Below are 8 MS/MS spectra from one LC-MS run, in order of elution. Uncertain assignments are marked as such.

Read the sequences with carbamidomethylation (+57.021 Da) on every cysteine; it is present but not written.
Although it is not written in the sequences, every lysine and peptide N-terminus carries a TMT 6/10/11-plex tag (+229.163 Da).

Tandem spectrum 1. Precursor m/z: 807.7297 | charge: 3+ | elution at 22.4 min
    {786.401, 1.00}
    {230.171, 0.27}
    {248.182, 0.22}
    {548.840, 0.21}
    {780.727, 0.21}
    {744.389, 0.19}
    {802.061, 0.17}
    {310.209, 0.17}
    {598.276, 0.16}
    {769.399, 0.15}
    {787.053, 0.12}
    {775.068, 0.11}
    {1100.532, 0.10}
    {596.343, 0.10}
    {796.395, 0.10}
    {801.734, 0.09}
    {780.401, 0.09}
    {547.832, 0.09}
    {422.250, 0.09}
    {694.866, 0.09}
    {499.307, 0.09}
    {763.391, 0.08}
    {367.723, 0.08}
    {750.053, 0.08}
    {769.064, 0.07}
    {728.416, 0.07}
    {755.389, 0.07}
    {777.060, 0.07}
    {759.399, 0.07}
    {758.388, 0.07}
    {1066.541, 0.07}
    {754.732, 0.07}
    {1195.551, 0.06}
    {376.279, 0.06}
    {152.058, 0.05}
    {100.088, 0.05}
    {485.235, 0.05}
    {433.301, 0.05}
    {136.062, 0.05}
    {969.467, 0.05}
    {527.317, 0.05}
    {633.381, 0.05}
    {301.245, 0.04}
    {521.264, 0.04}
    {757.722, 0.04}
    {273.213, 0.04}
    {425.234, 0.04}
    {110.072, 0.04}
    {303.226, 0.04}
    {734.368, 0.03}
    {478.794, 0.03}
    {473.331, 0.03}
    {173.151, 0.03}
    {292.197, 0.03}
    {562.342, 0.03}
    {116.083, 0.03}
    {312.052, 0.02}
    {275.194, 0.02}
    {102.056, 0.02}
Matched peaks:
  786.401 prec-CH4SO^3
  230.171 cleaved tag
  802.061 prec-NH3^3
  310.209 y3^2
  801.734 prec-H2O^3
  367.723 y4^2
  376.279 y1
  485.235 b6^2
  969.467 b6
  425.234 y5^2
  110.072 H immonium
  102.056 E immonium
Likeliest peptide: HREDSDVEM[Oxidation]VEDDSRK (confidence 90%)

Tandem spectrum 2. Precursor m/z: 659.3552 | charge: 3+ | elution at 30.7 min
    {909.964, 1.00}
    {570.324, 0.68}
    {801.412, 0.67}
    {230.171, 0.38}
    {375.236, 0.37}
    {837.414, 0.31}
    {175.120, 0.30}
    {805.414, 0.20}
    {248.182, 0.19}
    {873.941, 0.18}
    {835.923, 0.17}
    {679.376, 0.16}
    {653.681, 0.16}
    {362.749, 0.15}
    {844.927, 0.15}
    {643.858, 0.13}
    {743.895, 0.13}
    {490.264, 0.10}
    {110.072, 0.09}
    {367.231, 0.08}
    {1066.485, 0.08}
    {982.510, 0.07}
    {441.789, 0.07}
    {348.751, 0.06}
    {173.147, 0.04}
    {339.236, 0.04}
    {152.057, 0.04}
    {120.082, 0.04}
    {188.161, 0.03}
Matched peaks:
  570.324 b5^2
  801.412 b9^2
  230.171 cleaved tag
  375.236 y3
  837.414 y7
  175.120 y1
  805.414 y11^2
  835.923 b10-H2O^2
  679.376 b7^2
  653.681 prec-NH3^3
  362.749 b2^2
  844.927 b10^2
  643.858 b6^2
  743.895 b8^2
  490.264 y4
  110.072 H immonium
  367.231 b1
  1066.485 y9
  339.236 a1
  120.082 F immonium
Likeliest peptide: HKWNDFAEDSLR (confidence 99%)

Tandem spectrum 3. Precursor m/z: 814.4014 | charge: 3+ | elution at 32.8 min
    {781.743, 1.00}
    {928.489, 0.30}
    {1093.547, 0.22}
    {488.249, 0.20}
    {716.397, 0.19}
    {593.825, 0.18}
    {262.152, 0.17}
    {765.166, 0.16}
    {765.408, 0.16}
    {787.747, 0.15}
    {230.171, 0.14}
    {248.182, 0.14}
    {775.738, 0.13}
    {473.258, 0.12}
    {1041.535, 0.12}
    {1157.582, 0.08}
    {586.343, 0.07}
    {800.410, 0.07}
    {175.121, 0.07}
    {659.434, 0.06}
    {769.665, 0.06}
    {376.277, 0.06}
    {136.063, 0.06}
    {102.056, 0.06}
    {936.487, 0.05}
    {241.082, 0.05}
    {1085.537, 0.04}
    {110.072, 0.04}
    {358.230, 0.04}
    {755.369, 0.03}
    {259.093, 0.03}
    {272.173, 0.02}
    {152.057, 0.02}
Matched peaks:
  781.743 prec-H3PO4^3
  928.489 b13-H3PO4^2
  488.249 y4
  593.825 y9-H3PO4^2
  262.152 y2
  230.171 cleaved tag
  473.258 b2
  1041.535 b15-H3PO4^2
  1157.582 b8
  586.343 b3
  175.121 y1
  102.056 E immonium
  358.230 b1
Likeliest peptide: QDIMPEVDKQSGS[Phospho]PESR (confidence 80%); alternatively QDIMPEVDKQS[Phospho]GSPESR (confidence 10%)
The doubt is over which residue is modified.

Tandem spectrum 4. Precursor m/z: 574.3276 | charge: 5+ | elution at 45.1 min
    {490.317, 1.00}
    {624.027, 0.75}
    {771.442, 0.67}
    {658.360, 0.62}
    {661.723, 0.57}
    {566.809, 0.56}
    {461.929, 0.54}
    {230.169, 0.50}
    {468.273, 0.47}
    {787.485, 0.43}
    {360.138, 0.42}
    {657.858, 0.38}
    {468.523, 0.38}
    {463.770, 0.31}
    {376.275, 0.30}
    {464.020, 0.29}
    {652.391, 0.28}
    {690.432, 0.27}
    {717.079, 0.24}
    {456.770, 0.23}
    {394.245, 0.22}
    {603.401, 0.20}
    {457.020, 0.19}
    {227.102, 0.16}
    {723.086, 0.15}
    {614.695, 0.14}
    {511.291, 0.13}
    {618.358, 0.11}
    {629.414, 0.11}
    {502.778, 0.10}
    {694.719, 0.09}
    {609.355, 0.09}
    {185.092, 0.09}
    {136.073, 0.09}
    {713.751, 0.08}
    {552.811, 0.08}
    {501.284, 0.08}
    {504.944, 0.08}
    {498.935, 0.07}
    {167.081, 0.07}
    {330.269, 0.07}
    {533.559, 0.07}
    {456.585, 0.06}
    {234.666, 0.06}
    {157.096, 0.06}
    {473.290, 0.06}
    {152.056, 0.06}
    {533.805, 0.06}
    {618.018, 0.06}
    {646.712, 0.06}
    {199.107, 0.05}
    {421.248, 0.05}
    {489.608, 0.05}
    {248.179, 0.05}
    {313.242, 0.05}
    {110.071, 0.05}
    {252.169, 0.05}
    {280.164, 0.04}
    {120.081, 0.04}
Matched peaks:
  490.317 y2
  658.360 b9-H3PO4^2+i
  566.809 b7^2
  230.169 cleaved tag
  787.485 y5
  657.858 b9-H3PO4^2
  376.275 y1
  690.432 y4
  394.245 y5^2
  603.401 y3
  629.414 y7^2
  502.778 b6^2
  136.073 Y immonium
  473.290 y2-NH3
  421.248 b5^2
Likeliest peptide: MRIPNYQLS[Phospho]PTKLPSINK (confidence 98%)

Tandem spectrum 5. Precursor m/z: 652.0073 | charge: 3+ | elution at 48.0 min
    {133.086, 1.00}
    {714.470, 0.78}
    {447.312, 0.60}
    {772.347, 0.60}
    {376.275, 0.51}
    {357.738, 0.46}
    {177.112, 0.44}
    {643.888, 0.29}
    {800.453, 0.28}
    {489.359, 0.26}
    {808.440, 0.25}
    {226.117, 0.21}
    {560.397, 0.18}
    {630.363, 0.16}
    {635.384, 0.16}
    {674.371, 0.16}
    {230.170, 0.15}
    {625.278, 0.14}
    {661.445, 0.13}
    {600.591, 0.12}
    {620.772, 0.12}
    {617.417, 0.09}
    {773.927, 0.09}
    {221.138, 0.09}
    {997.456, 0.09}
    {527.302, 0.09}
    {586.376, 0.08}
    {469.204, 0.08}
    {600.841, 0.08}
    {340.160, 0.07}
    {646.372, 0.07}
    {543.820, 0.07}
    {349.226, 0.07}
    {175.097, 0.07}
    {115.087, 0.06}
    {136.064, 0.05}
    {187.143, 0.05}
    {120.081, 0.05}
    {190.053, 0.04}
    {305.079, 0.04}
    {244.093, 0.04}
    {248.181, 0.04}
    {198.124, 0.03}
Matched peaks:
  714.470 y4
  772.347 b4
  376.275 y1
  357.738 y4^2
  489.359 y2
  674.371 b4-H3PO4
  230.170 cleaved tag
  625.278 b3
  617.417 y3
  997.456 b6
  527.302 b3-H3PO4
  469.204 PQNE internal
  340.160 PQN internal
  349.226 y4-NH3^2
  120.081 F immonium
Likeliest peptide: S[Phospho]LDFPQNEPQIK (confidence 99%)

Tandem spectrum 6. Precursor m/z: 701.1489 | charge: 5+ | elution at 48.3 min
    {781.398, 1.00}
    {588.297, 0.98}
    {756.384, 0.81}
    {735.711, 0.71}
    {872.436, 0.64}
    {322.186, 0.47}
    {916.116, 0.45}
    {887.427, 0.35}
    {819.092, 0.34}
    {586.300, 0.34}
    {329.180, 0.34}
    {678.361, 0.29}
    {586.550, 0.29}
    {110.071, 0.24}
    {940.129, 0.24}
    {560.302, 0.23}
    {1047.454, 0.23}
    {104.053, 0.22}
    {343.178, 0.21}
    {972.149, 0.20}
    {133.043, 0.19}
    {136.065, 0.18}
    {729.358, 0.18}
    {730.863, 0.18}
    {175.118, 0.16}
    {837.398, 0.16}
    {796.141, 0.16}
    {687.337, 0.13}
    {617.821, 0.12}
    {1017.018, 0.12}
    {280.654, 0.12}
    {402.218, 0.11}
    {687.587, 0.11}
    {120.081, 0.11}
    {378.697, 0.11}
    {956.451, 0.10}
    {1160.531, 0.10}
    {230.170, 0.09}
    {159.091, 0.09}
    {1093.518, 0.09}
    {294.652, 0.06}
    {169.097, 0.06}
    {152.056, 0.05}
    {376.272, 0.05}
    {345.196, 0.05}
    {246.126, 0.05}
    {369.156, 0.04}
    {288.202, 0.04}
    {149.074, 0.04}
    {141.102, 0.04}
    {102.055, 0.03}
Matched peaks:
  781.398 y17^3
  588.297 b3
  756.384 b5
  735.711 y16^3
  872.436 y19^3
  322.186 y2
  916.116 y20^3
  887.427 b6
  819.092 y18^3
  678.361 y5
  110.071 H immonium
  560.302 a3
  1047.454 b7
  104.053 M immonium
  972.149 y22^3
  133.043 C(cam) immonium
  730.863 y11^2
  175.118 y1
  617.821 y9^2
  402.218 b2
  120.081 F immonium
  1160.531 b8
  230.170 cleaved tag
  159.091 W immonium
  169.097 PA internal
  345.196 b1
  141.102 PA-CO internal
  102.055 E immonium
Likeliest peptide: DGWPAMCIHGDKSQPERDWVLNEFR (confidence 99%)

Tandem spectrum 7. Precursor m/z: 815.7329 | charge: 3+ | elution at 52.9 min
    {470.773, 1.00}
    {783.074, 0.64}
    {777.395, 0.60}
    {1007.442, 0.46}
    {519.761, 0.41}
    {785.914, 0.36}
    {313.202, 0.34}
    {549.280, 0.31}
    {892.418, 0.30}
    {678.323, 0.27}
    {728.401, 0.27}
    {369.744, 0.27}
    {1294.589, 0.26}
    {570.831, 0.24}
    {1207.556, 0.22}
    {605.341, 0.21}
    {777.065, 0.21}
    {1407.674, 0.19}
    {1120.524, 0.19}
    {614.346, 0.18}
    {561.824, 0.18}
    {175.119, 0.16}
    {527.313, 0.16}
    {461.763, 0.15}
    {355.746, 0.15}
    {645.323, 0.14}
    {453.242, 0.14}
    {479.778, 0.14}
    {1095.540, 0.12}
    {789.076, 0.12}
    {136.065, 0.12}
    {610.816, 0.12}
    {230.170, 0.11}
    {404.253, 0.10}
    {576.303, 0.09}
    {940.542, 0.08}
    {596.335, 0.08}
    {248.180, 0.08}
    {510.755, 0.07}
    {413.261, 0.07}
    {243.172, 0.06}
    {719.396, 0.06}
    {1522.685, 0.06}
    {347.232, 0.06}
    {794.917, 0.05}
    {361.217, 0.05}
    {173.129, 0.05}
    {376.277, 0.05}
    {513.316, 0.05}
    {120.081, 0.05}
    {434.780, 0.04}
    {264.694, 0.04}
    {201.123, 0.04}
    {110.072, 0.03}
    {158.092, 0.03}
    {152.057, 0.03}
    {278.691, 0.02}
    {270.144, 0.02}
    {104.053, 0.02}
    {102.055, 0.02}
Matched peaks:
  470.773 b7-H3PO4^2
  783.074 prec-H3PO4^3
  777.395 y7
  1007.442 y9
  519.761 b7^2
  785.914 b13-H3PO4^2
  313.202 b4-H3PO4^2
  549.280 y5
  892.418 y8
  678.323 y6
  728.401 b12-H3PO4^2
  369.744 b5-H3PO4^2
  1294.589 y12
  570.831 b9-H3PO4^2
  1207.556 y11
  1407.674 y13
  1120.524 y10
  614.346 b10-H3PO4^2
  175.119 y1
  527.313 b8-H3PO4^2
  453.242 b6-H2O^2
  610.816 b9-H2O^2
  230.170 cleaved tag
  576.303 b8^2
  940.542 b7-H3PO4
  510.755 b7-H2O^2
  413.261 b6-H3PO4^2
  243.172 b2^2
  361.217 y3
  173.129 LS-CO internal
  201.123 LS internal
  158.092 y1-NH3
  278.691 b3^2
  104.053 M immonium
  102.055 E immonium
Likeliest peptide: VRAS[Phospho]LSDLSSLDDVEGMSVR (confidence 98%)

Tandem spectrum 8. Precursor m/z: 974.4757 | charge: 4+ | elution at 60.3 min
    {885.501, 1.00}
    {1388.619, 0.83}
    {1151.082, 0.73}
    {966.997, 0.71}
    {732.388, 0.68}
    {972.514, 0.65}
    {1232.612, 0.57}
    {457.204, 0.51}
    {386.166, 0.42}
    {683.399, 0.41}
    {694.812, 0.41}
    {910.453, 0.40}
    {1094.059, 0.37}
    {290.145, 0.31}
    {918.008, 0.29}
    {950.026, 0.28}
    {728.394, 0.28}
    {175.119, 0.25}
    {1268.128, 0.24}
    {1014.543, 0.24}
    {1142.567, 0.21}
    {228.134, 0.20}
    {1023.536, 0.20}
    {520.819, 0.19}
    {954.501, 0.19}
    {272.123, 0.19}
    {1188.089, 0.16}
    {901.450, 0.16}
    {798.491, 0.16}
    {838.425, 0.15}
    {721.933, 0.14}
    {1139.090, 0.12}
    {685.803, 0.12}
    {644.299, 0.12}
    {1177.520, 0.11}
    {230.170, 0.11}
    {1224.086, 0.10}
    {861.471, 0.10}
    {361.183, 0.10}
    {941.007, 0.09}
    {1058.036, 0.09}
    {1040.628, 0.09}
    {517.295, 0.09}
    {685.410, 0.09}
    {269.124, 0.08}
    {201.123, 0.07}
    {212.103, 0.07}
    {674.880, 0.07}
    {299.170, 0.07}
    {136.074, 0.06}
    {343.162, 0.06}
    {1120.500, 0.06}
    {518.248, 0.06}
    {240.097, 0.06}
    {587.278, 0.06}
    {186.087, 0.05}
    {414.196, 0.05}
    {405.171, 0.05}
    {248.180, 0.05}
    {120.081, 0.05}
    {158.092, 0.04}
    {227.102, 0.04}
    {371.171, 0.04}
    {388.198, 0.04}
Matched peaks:
  1388.619 y14
  966.997 b13^2
  732.388 b8^2
  683.399 b8-H3PO4^2
  694.812 y14^2
  910.453 b12^2
  918.008 b13-H3PO4^2
  175.119 y1
  1023.536 b14^2
  520.819 b5-H3PO4^2
  901.450 b12-H2O^2
  838.425 b10^2
  685.803 y14-H2O^2
  644.299 y6
  1177.520 y12
  230.170 cleaved tag
  861.471 b12-H3PO4^2
  361.183 y3
  1040.628 b5-H3PO4
  517.295 b2
  269.124 PNG internal
  201.123 LS internal
  212.103 PN internal
  674.880 b7^2
  1120.500 y11
  587.278 y5
  186.087 GQ internal
  120.081 F immonium
  158.092 y1-NH3
  227.102 PE internal
Likeliest peptide: WTPKS[Phospho]PLDPDSGLLSCTLPNGFGGQSGPEGER (confidence 80%); alternatively WT[Phospho]PKSPLDPDSGLLSCTLPNGFGGQSGPEGER (confidence 10%)
The doubt is over which residue is modified.

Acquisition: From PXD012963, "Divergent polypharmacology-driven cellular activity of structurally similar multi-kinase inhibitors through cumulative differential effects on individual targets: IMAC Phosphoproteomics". The sample was obtained from Homo sapiens. The study compares two structurally related multi-kinase inhibitors, foretinib and cabozantinib, in lung cancer cells to explain their different anticancer activity. This dataset holds IMAC phosphoproteomics of H1155 cells treated with either drug or DMSO in duplicate, with all six samples combined in one TMT 6-plex pool and split into fractions. Experimental condition: strain: NCI-H1155; material: cells; health: lung cancer cell line; dose: 1 µM; time: 3 h; extract: IMAC phosphopeptide enrichment; tmt channels: DMSO vehicle, foretinib, cabozantinib (duplicates each). Enzymatic digestion was performed using trypsin. Instrument: Q Exactive.